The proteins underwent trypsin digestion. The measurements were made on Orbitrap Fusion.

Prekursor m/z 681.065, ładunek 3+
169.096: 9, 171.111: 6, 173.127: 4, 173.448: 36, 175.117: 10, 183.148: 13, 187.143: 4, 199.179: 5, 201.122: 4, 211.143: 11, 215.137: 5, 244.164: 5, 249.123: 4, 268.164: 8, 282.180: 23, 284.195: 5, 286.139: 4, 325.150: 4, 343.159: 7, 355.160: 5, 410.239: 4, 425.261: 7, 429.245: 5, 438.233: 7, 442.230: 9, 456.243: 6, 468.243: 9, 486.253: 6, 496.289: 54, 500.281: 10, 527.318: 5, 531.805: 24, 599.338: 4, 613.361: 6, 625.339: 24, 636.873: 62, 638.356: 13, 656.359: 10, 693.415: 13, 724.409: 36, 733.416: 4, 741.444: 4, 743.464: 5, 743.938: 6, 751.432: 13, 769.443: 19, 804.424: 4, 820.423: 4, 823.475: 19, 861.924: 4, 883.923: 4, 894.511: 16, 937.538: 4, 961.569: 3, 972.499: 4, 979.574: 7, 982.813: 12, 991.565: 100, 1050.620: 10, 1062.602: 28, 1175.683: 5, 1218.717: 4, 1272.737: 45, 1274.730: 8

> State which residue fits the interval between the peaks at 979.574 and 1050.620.
The gap comes to 71.046. The residue that fits is alanine (A), residue mass 71.037.

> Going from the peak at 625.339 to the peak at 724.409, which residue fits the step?
The spacing of 99.070 matches valine (V), whose residue mass is 99.068.

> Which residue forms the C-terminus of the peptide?
Arginine [R].

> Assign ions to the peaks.
y1 +R at 175.117 | y3 +IH at 425.261 | y5 +EA at 625.339 | y6 +V at 724.409 | y7 +V at 823.475 | y8 +A at 894.511 | y9 +P at 991.565 | y10 +A at 1062.602 | y10++ at 531.805 | y11 +I at 1175.683 | y12 +P at 1272.737 | y12++ at 636.873 | y13++ +L at 693.415 | y14++ +T at 743.938 | b2 +LG at 171.111 | b3 +I at 284.195 | b5 +GD at 456.243 | b7 +VT at 656.359 | b8 +L at 769.443 | b10 +PI at 979.574 | b11 +A at 1050.620 | b5-H2O at 438.233 | b8-H2O at 751.432 | b10-H2O at 961.569 | a8 at 741.444 | internal-AP at 169.096 | internal-VT-CO at 173.127 | internal-LP-CO at 183.148 | internal-TL-CO at 187.143 | internal-VT at 201.122 | internal-LP at 211.143 | internal-TL at 215.137 | internal-PAV at 268.164 | internal-PIA at 282.180 | internal-IGD at 286.139 | internal-GIGD at 343.159

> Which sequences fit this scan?
LGIGDVTLPIAPAVVEAIHR (confidence 99%)